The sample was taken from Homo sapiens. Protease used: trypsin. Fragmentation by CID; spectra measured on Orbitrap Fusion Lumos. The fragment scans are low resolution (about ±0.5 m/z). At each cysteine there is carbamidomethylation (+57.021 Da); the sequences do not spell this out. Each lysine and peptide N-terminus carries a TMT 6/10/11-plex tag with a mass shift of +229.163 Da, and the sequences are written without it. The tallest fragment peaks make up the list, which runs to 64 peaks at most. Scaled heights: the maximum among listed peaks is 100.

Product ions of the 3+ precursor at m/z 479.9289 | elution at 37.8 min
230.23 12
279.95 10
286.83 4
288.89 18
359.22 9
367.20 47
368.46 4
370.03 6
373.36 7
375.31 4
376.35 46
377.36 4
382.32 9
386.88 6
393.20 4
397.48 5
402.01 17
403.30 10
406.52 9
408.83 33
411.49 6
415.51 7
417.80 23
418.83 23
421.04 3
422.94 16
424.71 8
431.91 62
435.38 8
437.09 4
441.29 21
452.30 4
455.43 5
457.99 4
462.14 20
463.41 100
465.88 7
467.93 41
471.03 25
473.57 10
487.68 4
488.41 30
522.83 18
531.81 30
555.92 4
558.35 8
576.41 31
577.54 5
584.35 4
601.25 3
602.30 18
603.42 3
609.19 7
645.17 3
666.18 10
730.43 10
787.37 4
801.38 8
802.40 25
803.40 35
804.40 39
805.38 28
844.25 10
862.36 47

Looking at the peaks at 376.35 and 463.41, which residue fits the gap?
gap=87.06; residue=serine (S); residue mass=87.03

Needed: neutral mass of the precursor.
By the relation M = (m/z − 1.00728) × 3, M is 1436.765 Da.

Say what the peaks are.
376.35: y1 +K; 463.41: y2 +S; 576.41: y3 +L; 288.89: y3(2+); 386.88: y5(2+) +PV; 415.51: y6(2+) +G; 609.19: b3 +S(ph)PD; 666.18: b4 +G; 382.32: b5(2+) +P; 862.36: b6 +V; 431.91: b6(2+); 488.41: b7(2+) +L; 531.81: b8(2+) +S; 359.22: y1-17; 558.35: y3-18; 406.52: y6-18(2+); 422.94: b6-18(2+); 522.83: b8-18(2+); 377.36: y1 isotope; 577.54: y3 isotope

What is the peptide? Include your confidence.
1) S(ph)PDGPVLSK | 95%